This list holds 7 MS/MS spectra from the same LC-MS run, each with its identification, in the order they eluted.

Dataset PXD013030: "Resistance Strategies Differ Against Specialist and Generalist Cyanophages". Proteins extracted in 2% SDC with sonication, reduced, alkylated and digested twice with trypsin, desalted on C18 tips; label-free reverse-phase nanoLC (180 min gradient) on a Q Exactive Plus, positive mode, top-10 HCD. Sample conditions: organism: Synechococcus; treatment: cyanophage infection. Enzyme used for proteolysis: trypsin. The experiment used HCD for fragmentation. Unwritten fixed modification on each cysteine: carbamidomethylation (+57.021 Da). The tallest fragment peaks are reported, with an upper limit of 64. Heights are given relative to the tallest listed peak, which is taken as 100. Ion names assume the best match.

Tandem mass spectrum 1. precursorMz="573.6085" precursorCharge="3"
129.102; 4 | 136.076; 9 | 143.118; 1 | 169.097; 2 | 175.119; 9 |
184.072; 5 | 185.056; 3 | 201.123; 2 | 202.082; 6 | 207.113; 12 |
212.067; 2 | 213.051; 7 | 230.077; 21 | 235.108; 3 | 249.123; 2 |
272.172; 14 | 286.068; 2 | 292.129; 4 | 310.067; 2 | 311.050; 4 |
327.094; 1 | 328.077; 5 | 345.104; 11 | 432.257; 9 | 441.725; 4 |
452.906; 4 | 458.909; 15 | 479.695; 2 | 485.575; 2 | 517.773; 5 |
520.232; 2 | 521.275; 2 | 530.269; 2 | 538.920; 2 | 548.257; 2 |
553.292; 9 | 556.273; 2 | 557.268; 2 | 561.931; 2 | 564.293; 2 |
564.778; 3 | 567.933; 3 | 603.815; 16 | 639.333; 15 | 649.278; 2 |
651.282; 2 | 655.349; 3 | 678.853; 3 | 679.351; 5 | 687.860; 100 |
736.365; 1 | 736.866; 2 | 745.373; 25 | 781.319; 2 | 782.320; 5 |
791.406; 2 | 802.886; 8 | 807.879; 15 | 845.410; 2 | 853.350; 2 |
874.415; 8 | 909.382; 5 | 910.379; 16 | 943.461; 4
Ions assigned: 169.097 is int(PA), 175.119 is y1, 202.082 is a2, 212.067 is b2-H2O, 213.051 is b2-NH3, 230.077 is b2, 327.094 is b3-H2O, 328.077 is b3-NH3, 345.104 is b3, 432.257 is y3, 458.909 is y12+++, 517.773 is y8++, 553.292 is y9++, 567.933 is precursor-NH3+++, 603.815 is y10++, 639.333 is y11++, 678.853 is y12-H2O++, 679.351 is y12-NH3++, 687.860 is y12++, 736.365 is y13-H2O++, 736.866 is y13-NH3++, 745.373 is y13++, 791.406 is y6, 802.886 is y14++
Top candidate: NDDPATASRPFDKER, probability 99%

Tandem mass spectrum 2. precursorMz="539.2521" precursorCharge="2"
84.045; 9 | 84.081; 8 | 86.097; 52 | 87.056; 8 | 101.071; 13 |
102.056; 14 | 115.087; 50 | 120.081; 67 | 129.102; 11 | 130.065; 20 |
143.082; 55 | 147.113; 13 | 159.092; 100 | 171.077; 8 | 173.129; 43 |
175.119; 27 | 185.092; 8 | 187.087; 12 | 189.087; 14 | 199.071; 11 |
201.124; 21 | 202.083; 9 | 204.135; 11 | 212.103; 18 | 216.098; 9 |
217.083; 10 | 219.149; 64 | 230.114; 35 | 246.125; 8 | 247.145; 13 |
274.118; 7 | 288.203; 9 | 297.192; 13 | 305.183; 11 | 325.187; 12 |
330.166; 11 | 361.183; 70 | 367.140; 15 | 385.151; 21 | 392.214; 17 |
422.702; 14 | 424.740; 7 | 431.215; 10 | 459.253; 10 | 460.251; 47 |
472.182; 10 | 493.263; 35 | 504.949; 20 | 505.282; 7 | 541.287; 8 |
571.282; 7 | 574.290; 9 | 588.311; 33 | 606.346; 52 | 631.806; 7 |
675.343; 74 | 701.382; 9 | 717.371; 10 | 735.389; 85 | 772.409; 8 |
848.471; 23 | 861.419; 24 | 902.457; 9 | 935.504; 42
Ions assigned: 84.045 is immonium E-H2O, 101.071 is immonium Q, 102.056 is a1, 159.092 is immonium W, 175.119 is y1, 189.087 is a2, 199.071 is b2-H2O, 217.083 is b2, 361.183 is y3, 385.151 is b3-H2O, 422.702 is y7-NH3++, 431.215 is y7++, 460.251 is y4, 472.182 is b4-H2O, 571.282 is y5-NH3, 588.311 is y5, 675.343 is y6, 861.419 is y7
Top candidate: ESWSQVGER, probability 99%
Probable co-eluting peptide: AASLEITSTGK/2 at m/z 539.29, with 143.082 is b2, 147.113 is y1, 204.135 is y2, 230.114 is b3, 305.183 is y3, 392.214 is y4, 493.263 is y5, 606.346 is y6, 735.389 is y7, 848.471 is y8, 935.504 is y9

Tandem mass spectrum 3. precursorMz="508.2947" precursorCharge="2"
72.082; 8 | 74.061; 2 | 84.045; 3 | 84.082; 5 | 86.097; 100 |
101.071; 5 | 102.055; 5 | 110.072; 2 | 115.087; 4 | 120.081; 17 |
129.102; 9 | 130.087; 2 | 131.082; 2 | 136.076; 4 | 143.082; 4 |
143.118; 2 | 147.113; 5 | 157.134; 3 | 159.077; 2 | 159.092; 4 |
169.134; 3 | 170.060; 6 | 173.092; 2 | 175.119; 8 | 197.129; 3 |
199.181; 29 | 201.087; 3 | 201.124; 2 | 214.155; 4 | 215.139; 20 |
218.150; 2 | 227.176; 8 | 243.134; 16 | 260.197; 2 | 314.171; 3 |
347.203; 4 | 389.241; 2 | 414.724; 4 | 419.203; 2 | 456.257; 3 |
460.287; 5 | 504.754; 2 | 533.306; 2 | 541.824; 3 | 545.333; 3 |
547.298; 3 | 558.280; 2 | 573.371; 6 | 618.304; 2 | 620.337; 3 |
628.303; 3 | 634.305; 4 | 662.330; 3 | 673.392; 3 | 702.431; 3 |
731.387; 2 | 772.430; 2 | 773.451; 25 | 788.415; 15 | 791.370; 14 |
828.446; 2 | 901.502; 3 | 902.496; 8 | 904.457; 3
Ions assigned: 74.061 is immonium T, 84.045 is immonium E-H2O, 86.097 is immonium L/I, 102.055 is immonium E, 173.092 is int(AT), 175.119 is y1, 199.181 is int(LI-CO), 201.087 is int(EA), 215.139 is a2, 227.176 is int(LI), 243.134 is b2, 314.171 is b3, 347.203 is y3, 460.287 is y4, 573.371 is y5, 773.451 is y7, 902.496 is y8
Top candidate: IEAELIATR, probability 99%

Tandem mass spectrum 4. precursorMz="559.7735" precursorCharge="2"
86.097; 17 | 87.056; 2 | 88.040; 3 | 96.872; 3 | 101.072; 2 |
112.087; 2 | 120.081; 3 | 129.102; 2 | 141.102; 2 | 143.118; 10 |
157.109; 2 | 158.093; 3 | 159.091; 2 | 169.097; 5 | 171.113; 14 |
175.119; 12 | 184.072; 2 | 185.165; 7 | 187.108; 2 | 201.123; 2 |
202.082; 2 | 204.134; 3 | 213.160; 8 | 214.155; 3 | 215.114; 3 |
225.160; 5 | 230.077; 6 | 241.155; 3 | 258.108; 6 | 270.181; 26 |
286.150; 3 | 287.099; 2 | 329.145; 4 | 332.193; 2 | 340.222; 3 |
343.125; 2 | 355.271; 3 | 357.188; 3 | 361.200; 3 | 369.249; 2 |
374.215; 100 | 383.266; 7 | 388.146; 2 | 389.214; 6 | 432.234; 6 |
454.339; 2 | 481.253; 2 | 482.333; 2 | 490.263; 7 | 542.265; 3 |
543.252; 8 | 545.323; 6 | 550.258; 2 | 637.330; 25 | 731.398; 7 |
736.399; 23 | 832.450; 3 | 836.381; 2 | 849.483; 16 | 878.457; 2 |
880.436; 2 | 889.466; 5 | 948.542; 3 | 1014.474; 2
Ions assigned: 86.097 is immonium L/I, 87.056 is a1, 88.040 is immonium D, 112.087 is immonium R-NH3, 157.109 is y1-H2O, 158.093 is y1-NH3, 159.091 is immonium W, 175.119 is y1, 202.082 is a2, 230.077 is b2, 287.099 is b3, 361.200 is y2, 388.146 is b4, 432.234 is y3, 545.323 is y4, 731.398 is y5, 832.450 is y6, 889.466 is y7
Top candidate: NDGTWIAWR, probability 99%
Probable co-eluting peptide: GLVLVFTGQGK/2 at m/z 559.83, with 171.113 is b2, 204.134 is y2, 270.181 is b3, 332.193 is y3, 383.266 is b4, 389.214 is y4, 482.333 is b5, 490.263 is y5, 637.330 is y6, 736.399 is y7, 849.483 is y8

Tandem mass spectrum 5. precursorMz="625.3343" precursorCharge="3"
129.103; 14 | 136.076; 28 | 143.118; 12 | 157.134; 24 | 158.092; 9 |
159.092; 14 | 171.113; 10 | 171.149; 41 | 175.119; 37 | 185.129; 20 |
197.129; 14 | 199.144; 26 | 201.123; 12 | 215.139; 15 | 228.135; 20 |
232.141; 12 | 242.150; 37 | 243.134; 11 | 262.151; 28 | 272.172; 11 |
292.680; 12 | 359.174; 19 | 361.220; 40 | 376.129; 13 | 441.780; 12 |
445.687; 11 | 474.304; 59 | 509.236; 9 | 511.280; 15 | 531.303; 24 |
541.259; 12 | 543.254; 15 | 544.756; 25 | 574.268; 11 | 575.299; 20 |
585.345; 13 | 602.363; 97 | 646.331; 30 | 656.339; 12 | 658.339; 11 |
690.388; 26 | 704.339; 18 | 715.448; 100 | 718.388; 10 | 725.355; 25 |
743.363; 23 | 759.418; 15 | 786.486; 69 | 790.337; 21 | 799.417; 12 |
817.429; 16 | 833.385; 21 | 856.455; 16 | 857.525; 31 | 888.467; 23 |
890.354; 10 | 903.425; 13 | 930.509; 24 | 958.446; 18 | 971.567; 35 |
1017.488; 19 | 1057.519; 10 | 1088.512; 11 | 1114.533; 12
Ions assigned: 157.134 is int(AL-CO), 158.092 is y1-NH3, 171.149 is a2, 175.119 is y1, 185.129 is int(AL), 199.144 is b2, 215.139 is int(EL-CO), 228.135 is int(LN), 242.150 is int(LQ), 243.134 is int(EL), 262.151 is y2, 292.680 is y5-H2O++, 359.174 is b3, 361.220 is y3, 376.129 is int(CSQ), 474.304 is y4, 574.268 is b5, 602.363 is y5, 715.448 is y6, 786.486 is y7, 790.337 is b7, 857.525 is y8, 903.425 is b8, 971.567 is y9, 1088.512 is b10
Top candidate: VVCSQSELNAALQLVSR, probability 99%

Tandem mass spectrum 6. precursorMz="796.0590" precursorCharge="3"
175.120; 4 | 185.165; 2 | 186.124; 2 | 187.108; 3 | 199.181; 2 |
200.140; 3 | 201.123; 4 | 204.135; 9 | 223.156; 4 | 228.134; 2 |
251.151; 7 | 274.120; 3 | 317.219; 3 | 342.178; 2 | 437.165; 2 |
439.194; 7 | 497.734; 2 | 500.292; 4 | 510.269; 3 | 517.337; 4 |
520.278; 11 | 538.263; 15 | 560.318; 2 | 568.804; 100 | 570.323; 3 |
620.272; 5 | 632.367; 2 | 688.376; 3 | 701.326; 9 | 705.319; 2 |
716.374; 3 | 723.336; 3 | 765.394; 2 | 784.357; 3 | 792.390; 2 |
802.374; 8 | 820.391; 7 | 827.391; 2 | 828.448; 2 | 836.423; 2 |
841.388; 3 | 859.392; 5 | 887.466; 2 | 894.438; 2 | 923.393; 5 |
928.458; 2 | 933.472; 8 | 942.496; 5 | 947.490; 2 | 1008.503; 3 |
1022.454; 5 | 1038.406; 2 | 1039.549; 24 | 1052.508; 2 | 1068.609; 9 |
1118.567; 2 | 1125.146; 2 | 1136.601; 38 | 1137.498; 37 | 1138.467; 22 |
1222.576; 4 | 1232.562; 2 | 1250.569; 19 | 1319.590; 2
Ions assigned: 186.124 is y2-H2O, 187.108 is a2, 201.123 is int(SL), 204.135 is y2, 317.219 is y3, 437.165 is int(TGYD), 439.194 is b4, 510.269 is a5, 517.337 is y5, 520.278 is y9++, 538.263 is b5, 568.804 is y10++, 620.272 is int(PPFYD), 632.367 is y6, 701.326 is b6, 723.336 is int(PFYDSL), 784.357 is b7-H2O, 802.374 is b7, 841.388 is b8-H2O, 859.392 is b8, 942.496 is y8, 1022.454 is b9, 1039.549 is y9, 1136.601 is y10, 1222.576 is a11, 1232.562 is b11-H2O, 1250.569 is b11
Top candidate: VDSHVYTGYDIPPFYDSLIGK, probability 99%

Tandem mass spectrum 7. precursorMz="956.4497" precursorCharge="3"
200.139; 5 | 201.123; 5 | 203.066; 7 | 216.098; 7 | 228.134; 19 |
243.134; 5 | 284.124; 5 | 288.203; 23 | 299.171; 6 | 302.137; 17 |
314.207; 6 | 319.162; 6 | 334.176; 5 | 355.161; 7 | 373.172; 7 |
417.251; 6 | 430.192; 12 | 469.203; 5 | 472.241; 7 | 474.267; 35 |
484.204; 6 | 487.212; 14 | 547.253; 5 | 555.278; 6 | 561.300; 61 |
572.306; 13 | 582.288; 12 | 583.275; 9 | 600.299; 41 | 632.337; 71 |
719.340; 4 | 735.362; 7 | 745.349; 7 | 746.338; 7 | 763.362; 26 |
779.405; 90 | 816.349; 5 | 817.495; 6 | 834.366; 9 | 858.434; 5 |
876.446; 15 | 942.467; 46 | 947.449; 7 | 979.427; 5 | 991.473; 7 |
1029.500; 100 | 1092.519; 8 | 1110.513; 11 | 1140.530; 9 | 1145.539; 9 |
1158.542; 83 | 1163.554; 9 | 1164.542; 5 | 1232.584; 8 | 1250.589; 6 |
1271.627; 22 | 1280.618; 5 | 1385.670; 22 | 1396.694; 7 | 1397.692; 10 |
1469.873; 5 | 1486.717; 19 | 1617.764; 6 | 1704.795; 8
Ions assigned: 200.139 is int(VQ-CO), 203.066 is b2, 216.098 is int(TN), 228.134 is int(VQ), 243.134 is int(LE), 284.124 is b3-H2O, 288.203 is y2, 299.171 is int(QGL), 302.137 is b3, 334.176 is int(GLY), 430.192 is b4, 469.203 is b5-H2O, 474.267 is y4, 487.212 is b5, 561.300 is y5, 572.306 is a6, 582.288 is b6-H2O, 583.275 is b6-NH3, 600.299 is b6, 632.337 is y6, 735.362 is a7, 745.349 is b7-H2O, 746.338 is b7-NH3, 763.362 is b7, 779.405 is y7, 858.434 is b8-H2O, 876.446 is b8, 942.467 is y8, 991.473 is b9, 1029.500 is y9, 1092.519 is b10, 1140.530 is y10-H2O, 1145.539 is b11-H2O, 1158.542 is y10, 1163.554 is b11, 1232.584 is b12-H2O, 1250.589 is b12, 1271.627 is y11, 1385.670 is y12, 1486.717 is y13, 1617.764 is y14, 1704.795 is y15
Top candidate: SDVQGLYLDTASMTNLESYFASGELR, probability 99%